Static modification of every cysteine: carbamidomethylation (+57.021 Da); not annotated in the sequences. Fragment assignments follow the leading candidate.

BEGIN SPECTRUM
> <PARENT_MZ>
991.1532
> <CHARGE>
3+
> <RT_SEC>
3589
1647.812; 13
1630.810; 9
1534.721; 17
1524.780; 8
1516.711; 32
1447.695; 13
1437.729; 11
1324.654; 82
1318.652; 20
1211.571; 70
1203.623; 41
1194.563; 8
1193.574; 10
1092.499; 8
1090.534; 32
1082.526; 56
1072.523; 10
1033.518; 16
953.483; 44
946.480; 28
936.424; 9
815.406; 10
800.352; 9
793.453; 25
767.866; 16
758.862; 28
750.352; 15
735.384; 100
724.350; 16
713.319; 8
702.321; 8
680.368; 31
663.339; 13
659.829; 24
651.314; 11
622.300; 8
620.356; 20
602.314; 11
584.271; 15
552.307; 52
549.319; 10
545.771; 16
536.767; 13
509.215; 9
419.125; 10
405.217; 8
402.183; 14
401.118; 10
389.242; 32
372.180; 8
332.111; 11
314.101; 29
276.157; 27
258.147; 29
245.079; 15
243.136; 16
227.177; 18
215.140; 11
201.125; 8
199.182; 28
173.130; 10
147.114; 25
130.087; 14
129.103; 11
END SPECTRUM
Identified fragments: 735.384 b7+, 1324.654 y10+, 1211.571 y9+, 1082.526 y8+, 552.307 y4+, 953.483 y7+, 1203.623 b12+, 1090.534 b11+, 1516.711 b15-H2O+, 389.242 y3+, 680.368 y5+, 314.101 int. DES-H2O, 258.147 y2-H2O+, 758.862 b15-H2O++, 946.480 b9+, 199.182 a2+, 276.157 y2+, 147.114 y1+, 793.453 y6+, 659.829 b13++, 620.356 b6+, 1318.652 b13+, 227.177 b2+, 1534.721 b15+, 243.136 int. LE, 724.350 b14++, 1033.518 b10+, 545.771 b11++, 767.866 b15++, 245.079 int. DE, 584.271 int. PNSGLD, 130.087 y1-NH3+, 402.183 int. CLQ, 663.339 y5-NH3+, 1447.695 b14+, 1647.812 b16+, 536.767 b11-H2O++, 332.111 int. DES, 215.140 int. LE-CO, 129.103 y1-H2O+, 651.314 b13-NH3++, 1437.729 y11+, 602.314 b12++, 815.406 b8-NH3+, 1072.523 b11-H2O+, 549.319 b5+, 173.130 int. SI-CO, 401.118 int. EEC-H2O, 419.125 int. EEC, 405.217 int. LQY, 372.180 int. LEE, 1524.780 y12+, 201.125 int. SI
Sequence: ILANHADPNSGLDESILEECLQYLEK
ID confidence: firm
Modifications: only the fixed ones; Formula: C128H203N33O46S; Calculated monoisotopic mass: 2970.4281 Da; Intensity explained: 93%; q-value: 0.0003

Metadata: Protease for the digest: trypsin. How were the spectra acquired? On Orbitrap Exploris 480, using HCD.